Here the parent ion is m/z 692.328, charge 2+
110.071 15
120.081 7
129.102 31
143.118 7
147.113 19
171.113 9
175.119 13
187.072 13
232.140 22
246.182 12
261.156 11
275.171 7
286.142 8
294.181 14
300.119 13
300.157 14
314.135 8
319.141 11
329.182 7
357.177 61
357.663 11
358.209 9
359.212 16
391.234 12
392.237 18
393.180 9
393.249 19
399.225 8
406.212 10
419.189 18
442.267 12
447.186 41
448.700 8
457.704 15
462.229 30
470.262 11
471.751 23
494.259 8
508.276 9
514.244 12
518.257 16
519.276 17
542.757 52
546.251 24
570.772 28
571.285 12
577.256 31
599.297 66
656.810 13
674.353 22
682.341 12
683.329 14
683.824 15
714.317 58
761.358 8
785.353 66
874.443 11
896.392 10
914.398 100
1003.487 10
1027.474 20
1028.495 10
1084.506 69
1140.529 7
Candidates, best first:
1) ADIGIEAHDTEGR 99%
PTMs: none
Molecular formula: C56H90N18O23
Theoretical neutral mass: 1382.6426 Da
Explained intensity: 62%
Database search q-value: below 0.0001
Protein: Exodeoxyribonuclease III Xth (Celly_0293, F0RHL9)
Organism: Cellulophaga lytica
Observed mass: 1382.641 Da
Order taken from the database: T10-E11
Annotation:
y1 175.12
y2 232.14
y4 462.23
y5 577.26
y6 714.32
y6²⁺ 357.66
y7 785.35
y7²⁺ 393.18
y8 914.40
y8²⁺ 457.70
y9 1027.47
y9²⁺ 514.24
y10 1084.51
y10²⁺ 542.76
y12²⁺ 656.81
b2 187.07
b3 300.16
b4 357.18
b5 470.26
b6 599.30
y8-H2O 896.39
y8-H2O²⁺ 448.70
a4 329.18
a5 442.27
precursor-H2O²⁺ 683.33
precursor-NH3²⁺ 683.82
IG-CO internal 143.12
IG internal 171.11
DIG internal 286.14
DIGI internal 399.23
immonium H 110.07

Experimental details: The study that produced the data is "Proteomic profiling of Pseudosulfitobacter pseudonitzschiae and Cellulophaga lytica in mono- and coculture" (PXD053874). The study's record names Cellulophaga lytica and Pseudosulfitobacter pseudonitzschiae. Experimental condition: material: cells from agar colonies; medium: RMAR agar (1.2% agar). The digest was prepared with trypsin. Spectra from Orbitrap Exploris 480, fragmentation method HCD.